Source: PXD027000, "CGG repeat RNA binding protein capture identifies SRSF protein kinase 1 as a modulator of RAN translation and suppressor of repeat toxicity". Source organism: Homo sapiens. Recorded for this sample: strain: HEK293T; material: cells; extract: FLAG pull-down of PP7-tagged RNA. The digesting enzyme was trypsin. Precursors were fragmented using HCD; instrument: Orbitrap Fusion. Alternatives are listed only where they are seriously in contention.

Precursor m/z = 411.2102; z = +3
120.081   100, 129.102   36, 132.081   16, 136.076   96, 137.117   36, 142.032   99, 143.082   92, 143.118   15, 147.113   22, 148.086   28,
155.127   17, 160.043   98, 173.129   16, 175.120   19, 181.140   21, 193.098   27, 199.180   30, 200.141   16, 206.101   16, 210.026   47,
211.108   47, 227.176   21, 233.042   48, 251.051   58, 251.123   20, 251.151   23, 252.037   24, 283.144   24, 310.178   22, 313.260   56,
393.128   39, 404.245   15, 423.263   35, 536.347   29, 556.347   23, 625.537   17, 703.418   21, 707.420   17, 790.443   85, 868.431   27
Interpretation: MFYSFQDK[Label:2H(4)]R[Label:13C(6)]
Est. probability: 99%
Modifications: a SILAC label on K8 and a heavy SILAC label on R9
Formula: C50[13C]6H76[2H]4N14O15S
Precursor error: -1.0 ppm
Intensity explained: 28%
Cleavages seen: 5 of 8
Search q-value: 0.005
Protein match: Serine/threonine-protein kinase 38-like (STK38L, Q9Y2H1)
Location: 153-161
Precursor neutral mass: 1230.609 Da
Interpreted peaks: 181.140 [y1 +R[Label:13C(6)]]; 313.260 [y2 +K[Label:2H(4)]]; 556.347 [y4 +QD]; 703.418 [y5 +F]; 790.443 [y6 +S]; 251.123 [a2]; 120.081 [imm F]; 136.076 [imm Y]